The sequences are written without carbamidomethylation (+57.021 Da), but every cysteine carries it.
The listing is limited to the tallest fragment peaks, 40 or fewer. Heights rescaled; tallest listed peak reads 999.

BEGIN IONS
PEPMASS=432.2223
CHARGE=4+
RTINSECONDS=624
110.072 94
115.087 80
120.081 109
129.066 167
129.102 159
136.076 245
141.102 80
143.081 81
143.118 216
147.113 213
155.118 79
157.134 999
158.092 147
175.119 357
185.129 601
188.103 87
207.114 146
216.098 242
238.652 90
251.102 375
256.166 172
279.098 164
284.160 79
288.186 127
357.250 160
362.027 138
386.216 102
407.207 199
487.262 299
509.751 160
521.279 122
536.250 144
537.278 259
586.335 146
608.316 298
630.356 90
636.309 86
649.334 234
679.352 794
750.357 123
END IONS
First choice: LAAPPPSSGDGGGHAHGLK 60%
Peaks accounted for: 110.07 = imm(H); 129.10 = y(1)-H2O; 147.11 = y(1); 157.13 = a(2); 185.13 = b(2); 256.17 = b(3)

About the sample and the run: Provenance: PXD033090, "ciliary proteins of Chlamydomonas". Origin (species): Chlamydomonas reinhardtii. The sample: strain: 21gr (CC-1690, mt+); genotype: wild type; material: cilia. Digestion of the proteins employed trypsin. Fragmentation: HCD; instrument: Q Exactive HF.